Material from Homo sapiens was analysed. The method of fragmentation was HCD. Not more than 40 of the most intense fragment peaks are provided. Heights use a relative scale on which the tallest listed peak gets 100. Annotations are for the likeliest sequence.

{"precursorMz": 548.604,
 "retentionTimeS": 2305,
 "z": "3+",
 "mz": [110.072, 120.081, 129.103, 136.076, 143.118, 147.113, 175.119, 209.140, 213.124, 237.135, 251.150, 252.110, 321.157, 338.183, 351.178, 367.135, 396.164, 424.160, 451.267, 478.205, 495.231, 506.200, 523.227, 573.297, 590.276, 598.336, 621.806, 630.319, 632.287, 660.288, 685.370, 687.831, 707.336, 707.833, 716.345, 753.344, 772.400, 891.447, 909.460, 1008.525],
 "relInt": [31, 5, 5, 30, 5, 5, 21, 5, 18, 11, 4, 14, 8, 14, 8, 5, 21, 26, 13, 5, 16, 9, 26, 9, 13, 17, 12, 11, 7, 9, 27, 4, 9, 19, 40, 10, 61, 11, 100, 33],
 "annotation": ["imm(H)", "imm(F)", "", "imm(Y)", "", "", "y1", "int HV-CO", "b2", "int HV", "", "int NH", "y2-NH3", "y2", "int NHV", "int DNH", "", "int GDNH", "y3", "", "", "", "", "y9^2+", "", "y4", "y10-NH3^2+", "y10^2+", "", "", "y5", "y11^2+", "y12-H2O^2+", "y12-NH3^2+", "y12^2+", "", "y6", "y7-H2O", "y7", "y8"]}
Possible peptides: {"[Acetyl]-GLGDNHVHSSFIYR": 0.99}
PTMs: acetylation on the N-terminus; Monoisotopic mass: 1642.7852 Da; Matched intensity: 81%; Bond coverage: 12 of 13; Protein match: Bone morphogenetic protein 5 (BMP5, P22003); Residues the ladder does not order: G1-L2